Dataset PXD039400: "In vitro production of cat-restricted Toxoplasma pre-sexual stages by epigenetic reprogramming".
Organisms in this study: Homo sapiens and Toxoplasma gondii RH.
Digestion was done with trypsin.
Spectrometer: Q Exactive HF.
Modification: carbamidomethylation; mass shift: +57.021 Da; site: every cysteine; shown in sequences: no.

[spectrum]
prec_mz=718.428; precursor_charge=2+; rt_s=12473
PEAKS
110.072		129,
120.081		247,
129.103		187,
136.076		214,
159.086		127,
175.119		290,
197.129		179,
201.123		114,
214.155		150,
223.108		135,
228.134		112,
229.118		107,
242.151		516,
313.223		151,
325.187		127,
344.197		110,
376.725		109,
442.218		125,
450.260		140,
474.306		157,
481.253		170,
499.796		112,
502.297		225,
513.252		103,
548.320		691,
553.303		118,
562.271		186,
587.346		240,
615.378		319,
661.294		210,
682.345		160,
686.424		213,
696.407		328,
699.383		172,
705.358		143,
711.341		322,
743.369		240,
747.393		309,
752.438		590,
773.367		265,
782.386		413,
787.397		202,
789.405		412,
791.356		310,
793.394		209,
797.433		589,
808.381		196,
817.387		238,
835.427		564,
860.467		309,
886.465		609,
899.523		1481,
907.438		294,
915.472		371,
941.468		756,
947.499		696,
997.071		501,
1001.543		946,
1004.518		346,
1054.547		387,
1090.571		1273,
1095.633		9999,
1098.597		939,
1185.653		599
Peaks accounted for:
175.119  y1 +R
502.297  y4 +LVD
615.378  y5 +I
752.438  y6 +H
376.725  y6^2+
450.260  y7^2+ +F
499.796  y8^2+ +V
1095.633  y9 +P
548.320  y9^2+
242.151  b3 +IAG
214.155  a3
197.129  internal-VP
228.134  internal-AGV
325.187  internal-AGVP
344.197  internal-PVF
481.253  internal-PVFH
110.072  imm. H
120.081  imm. F
Peptide call: IAGVPVFHILVDR
Reliability: 99%
Other possibilities: n/a
Molecular formula: C68H110N18O16; Monoisotopic mass: 1434.8347 Da; Bond coverage: 8 of 12; Protein's organism: Toxoplasma gondii; Neutral mass: 1434.841 Da; Residues whose order the peaks leave open: I1-G3, L10-D12